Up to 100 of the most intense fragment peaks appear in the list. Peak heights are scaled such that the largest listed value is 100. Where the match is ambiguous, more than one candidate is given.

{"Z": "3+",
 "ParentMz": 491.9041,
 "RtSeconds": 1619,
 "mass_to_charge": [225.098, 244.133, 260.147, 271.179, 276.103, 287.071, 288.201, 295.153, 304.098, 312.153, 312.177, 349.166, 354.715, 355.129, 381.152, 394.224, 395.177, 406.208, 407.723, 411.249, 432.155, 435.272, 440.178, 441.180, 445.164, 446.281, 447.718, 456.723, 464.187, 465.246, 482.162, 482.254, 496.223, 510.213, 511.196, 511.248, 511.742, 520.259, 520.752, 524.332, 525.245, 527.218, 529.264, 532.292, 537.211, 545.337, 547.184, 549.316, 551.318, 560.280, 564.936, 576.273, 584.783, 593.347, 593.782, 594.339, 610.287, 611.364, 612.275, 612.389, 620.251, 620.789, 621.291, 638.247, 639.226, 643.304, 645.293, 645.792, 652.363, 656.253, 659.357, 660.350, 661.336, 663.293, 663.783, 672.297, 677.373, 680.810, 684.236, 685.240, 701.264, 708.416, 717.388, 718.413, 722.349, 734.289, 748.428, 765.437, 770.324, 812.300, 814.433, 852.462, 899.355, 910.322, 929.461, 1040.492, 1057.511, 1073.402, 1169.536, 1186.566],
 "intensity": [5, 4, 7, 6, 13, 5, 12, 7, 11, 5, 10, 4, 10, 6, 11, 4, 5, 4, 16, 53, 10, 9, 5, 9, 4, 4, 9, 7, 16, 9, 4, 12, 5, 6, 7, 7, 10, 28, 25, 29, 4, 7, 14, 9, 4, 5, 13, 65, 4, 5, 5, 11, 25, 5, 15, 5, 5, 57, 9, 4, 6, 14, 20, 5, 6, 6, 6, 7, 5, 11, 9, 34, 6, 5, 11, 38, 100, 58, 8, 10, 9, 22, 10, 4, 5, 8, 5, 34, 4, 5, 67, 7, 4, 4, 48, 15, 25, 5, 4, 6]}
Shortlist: {"IC[+71.0371]EQDHQNFLR": "almost certain, 99%"}
Modified residues: propionamide on C2 | Formula: C62H96N20O20S | Precursor error: +5.0 ppm | Explained intensity: 51% | Cleavages seen: 9 of 10 | Organism: Homo sapiens | Order taken from the database: L10-R11
Ion assignments: {"y2": 288.201, "y3": 435.272, "y4": 549.316, "y5": 677.373, "y6": 814.433, "y6++": 407.723, "y7": 929.461, "y8": 1057.511, "y8++": 529.264, "y9": 1186.566, "y9++": 593.782, "y10++": 680.810, "y2-NH3": 271.179, "y4-NH3": 532.292, "y5-NH3": 660.350, "y7-NH3++": 456.723, "y8-NH3": 1040.492, "y8-H2O++": 520.259, "y8-NH3++": 520.752, "y9-NH3": 1169.536, "y9-H2O++": 584.783, "y10-NH3++": 672.297, "a2": 260.147, "C[+71.0371]E-CO internal": 276.103, "C[+71.0371]E internal": 304.098, "QDH internal": 381.152, "C[+71.0371]EQ internal": 432.155, "C[+71.0371]EQD internal": 547.184}

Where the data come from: Sampled organism(s): Homo sapiens. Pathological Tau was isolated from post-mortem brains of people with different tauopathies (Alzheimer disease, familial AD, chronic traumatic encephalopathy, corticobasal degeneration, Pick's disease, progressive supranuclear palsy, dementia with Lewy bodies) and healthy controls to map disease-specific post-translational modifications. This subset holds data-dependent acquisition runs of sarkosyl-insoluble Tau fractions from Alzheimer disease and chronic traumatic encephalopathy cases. The sample: material: cerebral cortex; clinical group: chronic traumatic encephalopathy; extract: sarkosyl-insoluble fraction. Enzyme used for proteolysis: trypsin. MS/MS acquired on timsTOF Pro.